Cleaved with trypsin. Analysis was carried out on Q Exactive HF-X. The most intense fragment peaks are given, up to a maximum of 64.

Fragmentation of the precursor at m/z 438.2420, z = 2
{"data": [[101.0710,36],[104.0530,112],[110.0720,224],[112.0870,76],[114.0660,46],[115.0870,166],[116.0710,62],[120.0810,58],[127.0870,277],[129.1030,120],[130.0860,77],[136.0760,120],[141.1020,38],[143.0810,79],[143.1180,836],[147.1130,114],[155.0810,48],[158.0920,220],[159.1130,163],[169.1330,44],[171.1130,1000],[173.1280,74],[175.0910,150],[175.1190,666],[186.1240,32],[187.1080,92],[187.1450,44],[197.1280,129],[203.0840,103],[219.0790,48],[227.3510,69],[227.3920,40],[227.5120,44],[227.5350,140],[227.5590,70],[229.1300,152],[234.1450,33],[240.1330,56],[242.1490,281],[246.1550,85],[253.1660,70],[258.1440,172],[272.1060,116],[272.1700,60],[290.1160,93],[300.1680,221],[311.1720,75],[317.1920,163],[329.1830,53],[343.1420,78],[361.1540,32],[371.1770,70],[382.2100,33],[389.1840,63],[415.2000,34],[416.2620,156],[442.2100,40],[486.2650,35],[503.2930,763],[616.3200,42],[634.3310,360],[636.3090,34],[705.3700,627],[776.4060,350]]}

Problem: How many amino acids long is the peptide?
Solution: 9 residues in total.

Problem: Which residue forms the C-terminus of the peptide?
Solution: R (arginine).

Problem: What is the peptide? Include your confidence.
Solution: VAAMSVAAR (confidence 0.99)

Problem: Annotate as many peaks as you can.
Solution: 104.0530 is imm(M) | 112.0870 is imm(R-NH3) | 115.0870 is AA-CO internal | 143.0810 is AA internal | 143.1180 is a2 | 158.0920 is y1-NH3 | 159.1130 is SV-CO internal | 171.1130 is b2 | 175.0910 is AM-CO internal | 175.1190 is y1 | 187.1080 is SV internal | 203.0840 is AM internal | 219.0790 is MS internal | 229.1300 is y2-NH3 | 240.1330 is SVA-H2O internal | 242.1490 is b3 | 246.1550 is y2 | 258.1440 is SVA internal | 272.1060 is AMS-H2O internal | 290.1160 is AMS internal | 300.1680 is y3-NH3 | 317.1920 is y3 | 329.1830 is SVAA internal | 361.1540 is AAMS internal | 389.1840 is AMSV internal | 416.2620 is y4 | 442.2100 is b5-H2O | 486.2650 is y5-NH3 | 503.2930 is y5 | 616.3200 is y6-H2O | 634.3310 is y6 | 705.3700 is y7 | 776.4060 is y8

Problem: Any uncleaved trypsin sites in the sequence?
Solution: Missed sites: 0.

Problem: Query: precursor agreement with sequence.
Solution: Referenced to the computed m/z of 438.2420, the error is 0.0 ppm.

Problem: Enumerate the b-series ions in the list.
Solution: b2 and b3.

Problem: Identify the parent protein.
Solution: Pre-mRNA-splicing factor ATP-dependent RNA helicase DHX16 (DHX16, O60231), residues 456 to 464.